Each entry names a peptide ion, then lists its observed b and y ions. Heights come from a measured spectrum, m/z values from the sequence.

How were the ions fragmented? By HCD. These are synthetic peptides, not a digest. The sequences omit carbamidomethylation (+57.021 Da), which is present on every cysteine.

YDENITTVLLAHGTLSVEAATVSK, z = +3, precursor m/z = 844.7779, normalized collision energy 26
* 949.533 / 100 (y19^2)
* 1127.618 / 28 (y22^2)
* 279.098 / 25 (b2)
* 1063.097 / 21 (y21^2)
* 899.009 / 19 (y18^2)
* 1185.132 / 15 (y23^2)
* 798.951 / 14 (y16^2)
* 522.183 / 14 (b4)
* 1006.075 / 14 (y20^2)
* 635.267 / 13 (b5)
* 848.486 / 12 (y17^2)
* 1299.690 / 10 (y13)
* 1162.631 / 10 (y12)
* 650.349 / 10 (y13^2)
* 408.140 / 8 (b3)
* 234.145 / 7 (y2)
* 891.478 / 6 (y9)
* 1370.727 / 6 (y14)
* 434.261 / 4 (y4)
* 685.867 / 4 (y14^2)
* 1105.610 / 4 (y11)
* 742.409 / 4 (y15^2)
* 1004.562 / 4 (y10)
* 804.446 / 4 (y8)

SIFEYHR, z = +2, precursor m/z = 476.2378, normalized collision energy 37
* 751.352 / 100 (y5)
* 475.241 / 65 (y3)
* 175.119 / 58 (y1)
* 604.284 / 48 (y4)
* 201.123 / 24 (b2)
* 312.178 / 18 (y2)
* 376.180 / 6 (y5^2)
* 348.192 / 2 (b3)
* 864.436 / 1 (y6)
* 477.234 / 1 (b4)
* 302.646 / 1 (y4^2)

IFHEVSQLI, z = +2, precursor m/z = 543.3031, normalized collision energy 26
* 841.420 / 100 (b7)
* 954.504 / 53 (b8)
* 132.102 / 49 (y1)
* 245.186 / 40 (y2)
* 626.330 / 28 (b5)
* 421.214 / 24 (b7^2)
* 477.756 / 16 (b8^2)
* 398.219 / 14 (b3)
* 527.261 / 13 (b4)
* 713.362 / 12 (b6)
* 972.515 / 2 (y8)
* 357.184 / 2 (b6^2)
* 373.245 / 1 (y3)

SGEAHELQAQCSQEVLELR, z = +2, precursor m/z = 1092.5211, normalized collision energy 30
* 611.242 / 100 (b6)
* 724.326 / 56 (b7)
* 1332.658 / 54 (y11)
* 482.199 / 51 (b5)
* 852.385 / 46 (b8)
* 1460.716 / 40 (y12)
* 1573.800 / 38 (y13)
* 920.455 / 37 (y15^2)
* 288.203 / 33 (y2)
* 1261.620 / 32 (y10)
* 1133.562 / 29 (y9)
* 923.422 / 26 (b9)
* 530.330 / 23 (y4)
* 973.531 / 21 (y8)
* 417.246 / 21 (y3)
* 175.119 / 20 (y1)
* 629.398 / 19 (y5)
* 955.973 / 16 (y16^2)
* 1702.843 / 16 (y14)
* 1051.480 / 13 (b10)
* 758.441 / 9 (y6)
* 886.499 / 9 (y7)
* 274.103 / 8 (b3)
* 1211.511 / 5 (b11)
* 345.140 / 3 (b4)
* 1049.005 / 2 (y18^2)
* 1654.713 / 2 (b15)
* 1555.644 / 2 (b14)
* 1767.797 / 2 (b16)

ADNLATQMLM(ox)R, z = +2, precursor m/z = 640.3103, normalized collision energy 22
* 795.385 / 100 (y6)
* 866.422 / 75 (y7)
* 414.198 / 35 (b4)
* 175.119 / 32 (y1)
* 301.114 / 32 (b3)
* 547.278 / 28 (y9^2)
* 694.337 / 25 (y5)
* 485.235 / 23 (b5)
* 979.506 / 19 (y8)
* 566.279 / 16 (y4)
* 490.257 / 13 (y8^2)
* 322.154 / 11 (y2)
* 958.466 / 8 (b9)
* 586.283 / 7 (b6)
* 435.238 / 6 (y3)
* 714.342 / 6 (b7)
* 1105.502 / 6 (b10)

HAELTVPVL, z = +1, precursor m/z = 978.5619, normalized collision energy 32
* 651.346 / 100 (b6)
* 552.278 / 87 (b5)
* 209.103 / 74 (b2)
* 338.146 / 66 (b3)
* 451.230 / 57 (b4)
* 328.223 / 21 (y3)

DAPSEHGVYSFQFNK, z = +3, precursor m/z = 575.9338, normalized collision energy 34
* 770.365 / 100 (y13^2)
* 770.383 / 100 (y6)
* 187.071 / 67 (b2)
* 261.156 / 57 (y2)
* 147.113 / 53 (y1)
* 408.224 / 51 (y3)
* 933.446 / 31 (y7)
* 536.283 / 26 (y4)
* 613.801 / 25 (y10^2)
* 683.351 / 25 (y5)
* 721.839 / 21 (y12^2)
* 1089.536 / 16 (y9)
* 342.179 / 6 (y5^2)
* 467.227 / 6 (y7^2)
* 678.323 / 5 (y11^2)
* 1032.515 / 4 (y8)
* 793.348 / 4 (b8)
* 694.279 / 3 (b7)
* 1226.595 / 2 (y10)
* 284.124 / 2 (b3)
* 637.258 / 1 (b6)

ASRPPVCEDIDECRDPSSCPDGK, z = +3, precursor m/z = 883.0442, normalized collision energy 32
* 900.886 / 100 (b15^2)
* 204.134 / 74 (y2)
* 1222.499 / 58 (b21^2)
* 416.214 / 55 (y4)
* 847.361 / 46 (y8)
* 1116.459 / 37 (b19^2)
* 1012.452 / 37 (b9)
* 315.178 / 32 (b3)
* 1240.563 / 26 (b11)
* 704.285 / 21 (y12^2)
* 1166.978 / 19 (y20^2)
* 818.341 / 17 (y14^2)
* 1036.444 / 15 (b18^2)
* 639.764 / 15 (y11^2)
* 1251.010 / 10 (b22^2)
* 992.928 / 10 (b17^2)
* 147.113 / 9 (y1)
* 843.372 / 9 (b14^2)
* 1369.605 / 8 (b12)
* 319.161 / 8 (y3)
* 576.245 / 8 (y5)
* 608.352 / 7 (b6)
* 663.277 / 6 (y6)
* 897.425 / 4 (b8)
* 1125.536 / 4 (b10)
* 962.388 / 3 (y9)
* 1020.391 / 3 (y17^2)
* 1118.490 / 3 (y10)
* 506.729 / 3 (b9^2)
* 559.748 / 2 (y10^2)
* 875.854 / 2 (y15^2)

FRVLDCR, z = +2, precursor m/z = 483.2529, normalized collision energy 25
* 335.150 / 100 (y2)
* 631.356 / 98 (b5)
* 662.329 / 10 (y5)
* 791.387 / 7 (b6)
* 175.119 / 6 (y1)
* 516.329 / 6 (b4)
* 450.177 / 5 (y3)
* 563.261 / 4 (y4)
* 304.177 / 4 (b2)
* 403.245 / 1 (b3)
* 409.719 / 1 (y6^2)

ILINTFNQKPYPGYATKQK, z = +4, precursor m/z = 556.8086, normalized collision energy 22
* 666.686 / 100 (y17^3)
* 227.175 / 29 (b2)
* 628.992 / 23 (y16^3)
* 704.381 / 20 (y18^3)
* 885.962 / 5 (y15^2)
* 590.977 / 5 (y15^3)
* 446.748 / 4 (y8^2)
* 942.984 / 4 (y16^2)
* 835.438 / 4 (y14^2)
* 761.904 / 3 (y13^2)
* 576.806 / 3 (y10^2)
* 892.489 / 2 (y8)
* 340.259 / 2 (b3)
* 575.351 / 2 (y5)
* 743.906 / 1 (b13^2)
* 640.854 / 1 (y11^2)
* 504.314 / 1 (y4)
* 508.272 / 1 (y13^3)
* 795.436 / 1 (y7)
* 738.414 / 1 (y6)
* 454.302 / 1 (b4)
* 288.179 / 1 (y5^2)
* 1152.605 / 1 (y10)
* 369.711 / 1 (y6^2)
* 147.113 / 1 (y1)
* 555.350 / 1 (b5)
* 825.438 / 1 (b14^2)
* 275.171 / 1 (y2)
* 403.266 / 1 (y3)
* 384.873 / 1 (y10^3)

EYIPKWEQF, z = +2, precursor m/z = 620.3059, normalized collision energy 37
* 293.113 / 100 (b2)
* 834.414 / 94 (y6)
* 166.086 / 79 (y1)
* 294.145 / 19 (y2)
* 737.362 / 17 (y5)
* 609.267 / 12 (y4)
* 947.499 / 10 (y7)

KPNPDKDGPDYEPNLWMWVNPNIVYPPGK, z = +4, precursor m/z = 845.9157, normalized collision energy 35
* 398.240 / 100 (y4)
* 840.897 / 24 (b15^2)
* 301.187 / 18 (y3)
* 784.355 / 15 (b14^2)
* 561.303 / 15 (y5)
* 984.551 / 11 (y9)
* 999.457 / 10 (b17^2)
* 933.936 / 10 (b16^2)
* 678.807 / 7 (b12^2)
* 1098.594 / 7 (y10)
* 660.372 / 6 (y6)
* 492.779 / 6 (y9^2)
* 226.155 / 5 (b2)
* 340.198 / 5 (b3)
* 1356.607 / 5 (b12)
* 204.134 / 4 (y2)
* 552.278 / 4 (b5)
* 773.456 / 3 (y7)
* 532.754 / 3 (b10^2)
* 147.113 / 2 (y1)
* 1197.663 / 2 (y11)
* 795.400 / 2 (b7)
* 1064.501 / 2 (b10)
* 1092.496 / 2 (b18^2)
* 887.499 / 2 (y8)
* 727.333 / 2 (b13^2)
* 614.286 / 1 (b11^2)
* 1383.742 / 1 (y12)
* 1227.564 / 1 (b11)
* 1199.052 / 1 (b20^2)
* 549.801 / 1 (y10^2)
* 622.960 / 1 (b16^3)
* 1142.031 / 1 (b19^2)
* 560.934 / 1 (b15^3)
* 728.667 / 1 (b18^3)
* 666.640 / 1 (b17^3)
* 680.373 / 1 (b6)
* 852.421 / 1 (b8)

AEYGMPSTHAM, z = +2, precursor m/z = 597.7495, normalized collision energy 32
* 643.287 / 100 (y6)
* 201.087 / 38 (b2)
* 358.154 / 26 (y3)
* 994.412 / 21 (y9)
* 831.349 / 21 (y8)
* 221.095 / 15 (y2)
* 774.327 / 14 (y7)
* 421.172 / 12 (b4)
* 459.202 / 10 (y4)
* 322.147 / 7 (y6^2)
* 546.234 / 5 (y5)
* 150.058 / 2 (y1)